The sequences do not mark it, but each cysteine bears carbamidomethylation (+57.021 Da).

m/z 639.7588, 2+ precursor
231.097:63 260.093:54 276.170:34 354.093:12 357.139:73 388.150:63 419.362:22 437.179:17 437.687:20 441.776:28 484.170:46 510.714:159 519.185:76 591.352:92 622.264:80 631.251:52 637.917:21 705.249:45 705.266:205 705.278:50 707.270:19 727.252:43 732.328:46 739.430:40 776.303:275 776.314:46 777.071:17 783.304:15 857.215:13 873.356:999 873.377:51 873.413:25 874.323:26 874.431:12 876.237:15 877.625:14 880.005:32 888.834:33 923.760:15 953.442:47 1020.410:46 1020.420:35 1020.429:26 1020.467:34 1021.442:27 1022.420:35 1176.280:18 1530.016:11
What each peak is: 519.185: y3+ +Y(ph)EK, 705.266: y4+ +W, 776.303: y5+ +A, 873.356: y6+ +P, 437.179: y6++, 1020.420: y7+ +F, 510.714: y7++, 388.150: b3-H2O+, 231.097: a2+, 631.251: precursor-NH3++, 727.252: int(PAWY(ph)E)
Best hit: EEFPAWY(ph)EK
Reliability: high, 99%
PTMs: phosphorylation on Y7 | Elemental formula: C58H76N11O20P | Monoisotopic mass: 1277.5006 Da | Explained intensity: 62% | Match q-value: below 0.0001 | Protein: Tyrosine-protein kinase BAZ1B (BAZ1B, Q9UIG0) | Protein positions: 78-86 | Organism: Homo sapiens

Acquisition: This one is from Homo sapiens. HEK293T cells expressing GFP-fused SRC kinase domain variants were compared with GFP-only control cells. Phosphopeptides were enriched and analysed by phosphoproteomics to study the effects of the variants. The sample: strain: HEK293T; material: cell lysate; extract: TiO2 phosphopeptide enrichment. Enzymatic digestion was performed using trypsin.